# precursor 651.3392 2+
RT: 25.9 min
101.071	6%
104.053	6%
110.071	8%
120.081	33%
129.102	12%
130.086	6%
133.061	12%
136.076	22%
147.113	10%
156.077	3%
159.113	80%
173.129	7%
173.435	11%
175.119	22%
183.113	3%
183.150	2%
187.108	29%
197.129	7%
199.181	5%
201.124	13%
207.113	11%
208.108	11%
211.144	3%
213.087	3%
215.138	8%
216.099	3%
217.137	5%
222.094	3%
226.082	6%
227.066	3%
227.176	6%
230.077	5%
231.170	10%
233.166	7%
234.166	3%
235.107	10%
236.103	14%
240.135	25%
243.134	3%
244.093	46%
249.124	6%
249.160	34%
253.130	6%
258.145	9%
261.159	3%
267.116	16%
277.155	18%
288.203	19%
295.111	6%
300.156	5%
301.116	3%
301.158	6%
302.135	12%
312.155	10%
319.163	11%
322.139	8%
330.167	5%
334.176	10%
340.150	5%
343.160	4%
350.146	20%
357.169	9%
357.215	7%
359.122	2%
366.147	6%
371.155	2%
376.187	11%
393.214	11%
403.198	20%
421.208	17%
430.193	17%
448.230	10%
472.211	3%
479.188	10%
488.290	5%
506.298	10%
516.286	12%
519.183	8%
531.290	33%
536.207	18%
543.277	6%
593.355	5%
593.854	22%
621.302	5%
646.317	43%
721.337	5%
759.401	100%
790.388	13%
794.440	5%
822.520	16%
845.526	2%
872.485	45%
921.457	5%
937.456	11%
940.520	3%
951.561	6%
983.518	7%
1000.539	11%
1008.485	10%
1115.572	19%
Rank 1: SVDQIIDNEIR
Probability correct: 99%
Also possible: none
PTMs: none
Formula: C54H92N16O21
Calculated mass: 1300.6623 Da
Precursor mass error: +1.2 ppm
Intensity explained: 37%
Cleavages seen: 8 of 10
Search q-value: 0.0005
Residues whose order the peaks leave open: S1-V2, N8-E9
Annotated peaks: 101.071 -> immonium Q | 159.113 -> a2 | 175.119 -> y1 | 187.108 -> b2 | 288.203 -> y2 | 302.135 -> b3 | 343.160 -> internal VDQ | 359.122 -> internal DNE | 430.193 -> b4 | 531.290 -> y4 | 543.277 -> b5 | 646.317 -> y5 | 759.401 -> y6 | 872.485 -> y7 | 983.518 -> y8-17 | 1000.539 -> y8 | 1115.572 -> y9

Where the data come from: Sample organism: Arabidopsis thaliana. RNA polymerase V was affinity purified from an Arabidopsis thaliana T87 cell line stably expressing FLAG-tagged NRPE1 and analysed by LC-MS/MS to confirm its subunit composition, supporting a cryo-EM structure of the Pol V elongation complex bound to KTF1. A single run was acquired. The sample: strain: T87 cell line; material: cultured cells; genotype: stably expressing 3xFLAG-10xHis-NRPE1 and GFP; extract: anti-FLAG affinity purified Pol V complex; medium: JPL3 medium. Protease: trypsin. The peptide ions were fragmented by HCD; the mass spectrometer was Q Exactive.